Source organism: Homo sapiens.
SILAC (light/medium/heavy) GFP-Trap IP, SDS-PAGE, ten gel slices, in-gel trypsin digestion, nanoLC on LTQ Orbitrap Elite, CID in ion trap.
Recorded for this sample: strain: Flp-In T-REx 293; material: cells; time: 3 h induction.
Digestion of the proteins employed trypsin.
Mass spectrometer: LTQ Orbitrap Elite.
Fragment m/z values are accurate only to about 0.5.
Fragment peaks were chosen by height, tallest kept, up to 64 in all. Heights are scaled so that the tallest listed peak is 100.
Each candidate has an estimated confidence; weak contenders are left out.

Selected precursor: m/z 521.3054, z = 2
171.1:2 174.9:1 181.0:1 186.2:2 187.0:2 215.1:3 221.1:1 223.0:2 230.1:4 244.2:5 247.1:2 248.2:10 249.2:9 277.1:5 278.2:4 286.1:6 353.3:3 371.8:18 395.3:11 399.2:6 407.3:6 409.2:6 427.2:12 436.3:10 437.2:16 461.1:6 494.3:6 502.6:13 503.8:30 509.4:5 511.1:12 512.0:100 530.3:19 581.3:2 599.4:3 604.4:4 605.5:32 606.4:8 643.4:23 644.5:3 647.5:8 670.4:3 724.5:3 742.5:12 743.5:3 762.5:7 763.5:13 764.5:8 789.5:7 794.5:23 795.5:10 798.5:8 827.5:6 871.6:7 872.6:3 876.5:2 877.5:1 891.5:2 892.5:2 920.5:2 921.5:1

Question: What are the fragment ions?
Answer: 171.1: b2, 248.2: y2, 371.8: y6++, 395.3: y3, 436.3: y7++, 437.2: b4, 512.0: precursor-H2O++, 605.5: y5, 606.4: y5 isotope, 647.5: b6, 724.5: y6-H2O, 742.5: y6, 743.5: y6 isotope, 794.5: b7, 795.5: b7 isotope, 871.6: y7, 872.6: y7 isotope, 891.5: b8

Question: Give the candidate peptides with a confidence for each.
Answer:
* GLEHPLFPK(+4.03), 99%